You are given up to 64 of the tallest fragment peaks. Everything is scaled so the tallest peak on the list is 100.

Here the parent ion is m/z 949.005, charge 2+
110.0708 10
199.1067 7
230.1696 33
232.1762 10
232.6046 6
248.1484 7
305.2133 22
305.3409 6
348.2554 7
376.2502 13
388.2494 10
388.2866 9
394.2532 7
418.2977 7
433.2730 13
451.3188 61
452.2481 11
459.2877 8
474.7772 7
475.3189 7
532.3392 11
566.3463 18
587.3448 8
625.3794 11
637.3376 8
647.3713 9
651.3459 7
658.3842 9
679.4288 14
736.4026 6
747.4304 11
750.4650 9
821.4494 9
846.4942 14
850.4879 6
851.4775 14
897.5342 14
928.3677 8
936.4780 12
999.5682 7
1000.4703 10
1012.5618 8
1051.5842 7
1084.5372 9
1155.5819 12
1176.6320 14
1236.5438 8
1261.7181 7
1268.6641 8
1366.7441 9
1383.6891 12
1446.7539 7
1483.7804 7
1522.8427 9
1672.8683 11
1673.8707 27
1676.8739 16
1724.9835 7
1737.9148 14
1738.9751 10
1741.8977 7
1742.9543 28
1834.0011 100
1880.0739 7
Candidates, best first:
* [TMTpro]-M[Oxidation]AQAYDFALDK[TMTpro], 0.99
Modifications: a TMTpro tag on the N-terminus, oxidation on M1 and a TMTpro tag on K11; Molecular formula: C73[13C]14H135N15[15N]4O25S; Theoretical neutral mass: 1895.9948 Da; Cleavages seen: 8 of 10; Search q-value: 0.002; Protein match: Cleavage stimulation factor subunit 3 (Cstf3, Q99LI7); Protein positions: 122-132; Residues the ladder does not order: A2-Q3, A4-Y5
Peak annotations:
y1	451.32
y2	566.35
y3	679.43
y4	750.47
y5	897.53
y6	1012.56
b1	452.25
b3	651.35
b6	1000.47
b2-CH4SO	459.29
b3-CH4SO	587.34
b4-CH4SO	658.38
b5-CH4SO	821.45
b6-CH4SO	936.48
tag ion	305.21

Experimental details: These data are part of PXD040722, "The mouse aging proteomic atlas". Sample species: Mus musculus. Sample conditions: strain: C57BL/6J; genotype: wild type; mixed in run: ages 6, 15, 24 and 30 months. Protease used: trypsin. The instrument in this experiment was Orbitrap Fusion Lumos.